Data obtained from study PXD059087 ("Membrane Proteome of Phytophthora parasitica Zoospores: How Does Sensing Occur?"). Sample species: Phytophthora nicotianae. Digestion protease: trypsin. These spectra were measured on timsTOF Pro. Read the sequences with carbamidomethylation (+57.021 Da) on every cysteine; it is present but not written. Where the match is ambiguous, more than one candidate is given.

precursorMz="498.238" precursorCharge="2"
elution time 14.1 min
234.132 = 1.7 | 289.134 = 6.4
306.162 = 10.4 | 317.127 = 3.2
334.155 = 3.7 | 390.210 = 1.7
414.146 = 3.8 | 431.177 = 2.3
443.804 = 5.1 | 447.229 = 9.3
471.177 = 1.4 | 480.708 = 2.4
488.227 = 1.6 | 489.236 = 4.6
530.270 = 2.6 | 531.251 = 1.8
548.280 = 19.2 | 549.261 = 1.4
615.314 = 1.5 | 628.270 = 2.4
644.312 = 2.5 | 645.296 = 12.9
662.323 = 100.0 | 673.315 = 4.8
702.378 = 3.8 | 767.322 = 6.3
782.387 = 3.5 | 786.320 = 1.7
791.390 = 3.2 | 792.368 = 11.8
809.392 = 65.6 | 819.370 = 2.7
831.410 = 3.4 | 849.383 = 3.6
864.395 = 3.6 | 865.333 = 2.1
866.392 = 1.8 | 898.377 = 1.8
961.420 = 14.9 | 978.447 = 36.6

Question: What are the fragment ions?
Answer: y4 390.210, y5 447.229, y6 548.280, y7 662.323, y8 809.392, b2 334.155, y6-H2O 530.270, y6-NH3 531.251, y7-H2O 644.312, y7-NH3 645.296, y8-NH3 792.368, b3-NH3 431.177, a2 306.162, parent-H2O++ 489.236

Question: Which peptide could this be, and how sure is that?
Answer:
1. WFNTGGASR 99%